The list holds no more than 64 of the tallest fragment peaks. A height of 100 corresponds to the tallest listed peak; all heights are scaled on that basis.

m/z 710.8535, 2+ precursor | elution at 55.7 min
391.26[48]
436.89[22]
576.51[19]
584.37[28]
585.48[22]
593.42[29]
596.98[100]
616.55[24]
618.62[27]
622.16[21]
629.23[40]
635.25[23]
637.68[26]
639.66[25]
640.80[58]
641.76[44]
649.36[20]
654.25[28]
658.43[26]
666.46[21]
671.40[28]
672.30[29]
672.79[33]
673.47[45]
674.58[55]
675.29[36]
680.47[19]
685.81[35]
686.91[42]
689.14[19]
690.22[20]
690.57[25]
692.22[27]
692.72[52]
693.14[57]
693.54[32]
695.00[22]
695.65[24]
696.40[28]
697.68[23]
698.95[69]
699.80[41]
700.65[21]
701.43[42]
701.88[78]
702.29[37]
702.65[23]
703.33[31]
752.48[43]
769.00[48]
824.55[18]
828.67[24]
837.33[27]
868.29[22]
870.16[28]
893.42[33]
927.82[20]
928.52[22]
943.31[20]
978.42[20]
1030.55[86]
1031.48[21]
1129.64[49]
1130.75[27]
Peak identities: 584.37 is y4 | 943.31 is y7 | 1030.55 is y8 | 1129.64 is y9 | 391.26 is b3 | 593.42 is b5 | 837.33 is b7 | 701.88 is parent-H2O++ | 1031.48 is y8 M+1 | 1130.75 is y9 M+1
Leading candidate: YKVSDIMFFDR (prob. 99%)
Modifications: none
Chemical formula: C66H97N15O18S
Calculated mass: 1419.6857 Da
Mass error: +4.8 ppm
Explained intensity: 19%
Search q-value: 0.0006
Precursor neutral mass: 1419.692 Da

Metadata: This sample is of Arabidopsis thaliana origin. Protease for the digest: trypsin. Instrument used: Orbitrap Fusion. Fragmentation used: CID. Fragment masses are of low resolution, good to about 0.5 m/z.